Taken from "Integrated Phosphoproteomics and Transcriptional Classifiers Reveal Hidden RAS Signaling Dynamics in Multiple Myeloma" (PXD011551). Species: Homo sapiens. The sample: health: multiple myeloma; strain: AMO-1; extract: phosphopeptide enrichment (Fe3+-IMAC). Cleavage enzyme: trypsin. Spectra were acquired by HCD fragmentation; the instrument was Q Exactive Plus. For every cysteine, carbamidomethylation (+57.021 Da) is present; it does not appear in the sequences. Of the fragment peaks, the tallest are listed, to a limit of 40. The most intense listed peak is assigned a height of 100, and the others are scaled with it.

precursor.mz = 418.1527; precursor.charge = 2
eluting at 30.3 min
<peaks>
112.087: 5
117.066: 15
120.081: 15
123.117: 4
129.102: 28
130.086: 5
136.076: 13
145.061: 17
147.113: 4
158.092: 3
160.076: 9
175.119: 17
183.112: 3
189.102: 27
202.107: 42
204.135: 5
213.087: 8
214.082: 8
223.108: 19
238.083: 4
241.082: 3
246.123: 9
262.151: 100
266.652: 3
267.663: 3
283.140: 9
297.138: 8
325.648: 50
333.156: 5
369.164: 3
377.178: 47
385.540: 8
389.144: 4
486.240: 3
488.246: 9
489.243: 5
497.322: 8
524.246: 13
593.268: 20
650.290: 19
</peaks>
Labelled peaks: y1 (175.119) | y2 (262.151) | y3 (377.178) | y4 (524.246) | b2 (145.061) | y1-NH3 (158.092) | y5-H3PO4 (593.268) | y5-H3PO4^2 (297.138) | y6-H3PO4 (650.290) | y6-H3PO4^2 (325.648) | b3-H3PO4 (214.082) | a2 (117.066) | precursor-H3PO4^2 (369.164) | Imm-R-NH3 (112.087) | Imm-F (120.081)
Best candidate: SGS[Phospho]FDSR (confident, 99%)
Mods: phosphorylation on S3
Intensity explained: 59%
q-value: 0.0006
Protein match: Zinc finger CCCH domain-containing protein 13 (ZC3H13, Q5T200)
Location: 1290-1296
Species: Homo sapiens
Measured neutral mass: 834.291 Da